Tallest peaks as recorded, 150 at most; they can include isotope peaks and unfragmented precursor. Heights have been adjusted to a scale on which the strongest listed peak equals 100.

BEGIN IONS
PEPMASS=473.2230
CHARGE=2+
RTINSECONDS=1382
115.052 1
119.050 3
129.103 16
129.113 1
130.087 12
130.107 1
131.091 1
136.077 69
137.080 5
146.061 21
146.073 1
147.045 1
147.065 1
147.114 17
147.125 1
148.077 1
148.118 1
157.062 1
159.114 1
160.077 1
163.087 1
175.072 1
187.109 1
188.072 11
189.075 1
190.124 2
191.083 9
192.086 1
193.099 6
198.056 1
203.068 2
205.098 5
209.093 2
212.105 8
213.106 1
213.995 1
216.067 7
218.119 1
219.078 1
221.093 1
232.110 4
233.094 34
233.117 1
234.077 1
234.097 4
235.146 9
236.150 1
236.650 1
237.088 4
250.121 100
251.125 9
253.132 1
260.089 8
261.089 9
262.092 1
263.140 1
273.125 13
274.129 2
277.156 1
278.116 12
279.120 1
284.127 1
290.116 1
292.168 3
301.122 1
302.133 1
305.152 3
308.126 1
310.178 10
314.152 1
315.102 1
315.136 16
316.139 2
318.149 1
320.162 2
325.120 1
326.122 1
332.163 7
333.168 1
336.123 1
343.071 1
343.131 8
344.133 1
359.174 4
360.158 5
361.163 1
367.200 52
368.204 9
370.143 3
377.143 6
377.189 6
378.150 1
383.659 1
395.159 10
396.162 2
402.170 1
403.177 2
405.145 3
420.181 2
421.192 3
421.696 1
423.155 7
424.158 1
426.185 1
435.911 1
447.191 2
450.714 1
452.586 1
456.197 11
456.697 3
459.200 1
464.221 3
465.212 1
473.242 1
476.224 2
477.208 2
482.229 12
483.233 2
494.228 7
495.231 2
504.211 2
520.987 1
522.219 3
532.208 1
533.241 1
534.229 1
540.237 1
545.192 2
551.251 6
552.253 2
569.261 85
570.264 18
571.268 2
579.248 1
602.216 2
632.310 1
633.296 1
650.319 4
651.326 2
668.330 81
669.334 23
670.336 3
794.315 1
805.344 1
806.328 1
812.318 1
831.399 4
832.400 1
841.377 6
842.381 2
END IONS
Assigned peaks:
m/z 147.114: y1
m/z 310.178: y2
m/z 367.200: y3
m/z 482.229: y4
m/z 569.261: y5
m/z 668.330: y6
m/z 831.399: y7
m/z 278.116: b2
m/z 377.189: b3
m/z 464.221: b4
m/z 579.248: b5
m/z 129.103: y1-H2O
m/z 130.087: y1-NH3
m/z 292.168: y2-H2O
m/z 551.251: y5-H2O
m/z 650.319: y6-H2O
m/z 261.089: b2-NH3
m/z 359.174: b3-H2O
m/z 360.158: b3-NH3
m/z 447.191: b4-NH3
m/z 250.121: a2
m/z 159.114: internal VS-CO
m/z 175.072: internal SD-CO
m/z 187.109: internal VS
m/z 193.099: internal GY-CO
m/z 203.068: internal SD
m/z 221.093: internal GY
m/z 235.146: internal YV-CO
m/z 260.089: internal SDG
m/z 263.140: internal YV
m/z 336.123: internal DGY
m/z 423.155: internal SDGY
m/z 136.077: immonium Y
m/z 130.107: y1-H2O isotope
m/z 131.091: y1-NH3 isotope
m/z 137.080: immonium Y isotope
m/z 148.118: y1 isotope
m/z 236.150: internal YV-CO isotope
m/z 251.125: a2 isotope
m/z 262.092: b2-NH3 isotope
m/z 279.120: b2 isotope
m/z 361.163: b3-NH3 isotope
m/z 368.204: y3 isotope
m/z 424.158: internal SDGY isotope
m/z 483.233: y4 isotope
m/z 552.253: y5-H2O isotope
m/z 570.264: y5 isotope
m/z 571.268: y5 2nd isotope
m/z 651.326: y6-H2O isotope
m/z 669.334: y6 isotope
m/z 670.336: y6 2nd isotope
m/z 832.400: y7 isotope
Ranked matches:
  NYVSDGYK	firm
Mods: none
Monoisotopic mass: 944.4240 Da
Precursor error: +7.9 ppm
Share of listed intensity explained: 69%
Backbone bonds with an ion: 7 of 7
Observed mass: 944.431 Da
Residues the ladder does not order: none

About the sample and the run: The material is from Homo sapiens. Ion dissociation was performed by HCD.